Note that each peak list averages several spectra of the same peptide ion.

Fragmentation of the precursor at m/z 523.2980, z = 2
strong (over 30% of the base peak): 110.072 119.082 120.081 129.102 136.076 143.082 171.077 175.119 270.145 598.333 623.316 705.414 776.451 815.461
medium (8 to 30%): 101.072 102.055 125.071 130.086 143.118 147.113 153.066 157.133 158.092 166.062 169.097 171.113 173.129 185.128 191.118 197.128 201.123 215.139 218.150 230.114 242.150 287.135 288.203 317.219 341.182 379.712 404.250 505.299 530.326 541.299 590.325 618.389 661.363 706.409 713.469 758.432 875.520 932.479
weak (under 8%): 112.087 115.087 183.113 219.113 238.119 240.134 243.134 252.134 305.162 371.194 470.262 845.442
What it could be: {"[Acetyl]-GAVASLTSVAK": 0.99}
Chemical formula: C45H80N12O16
Fragment ions: 129.10 [y1-H2O], 130.09 [y1-NH3], 143.08 [a2], 143.12 [internal-AV-CO], 147.11 [y1], 153.07 [b2-H2O], 171.08 [b2], 171.11 [internal-AV], 197.13 [internal-LT-H2O], 201.12 [y2-NH3], 215.14 [internal-LT], 218.15 [y2], 242.15 [a3], 252.13 [b3-H2O], 270.15 [b3], 317.22 [y3], 341.18 [b4], 404.25 [y4], 505.30 [y5], 541.30 [b6], 705.41 [y7], 706.41 [y7 isotope], 776.45 [y8], 875.52 [y9]

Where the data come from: The material is from Escherichia coli. Dissociation method: HCD.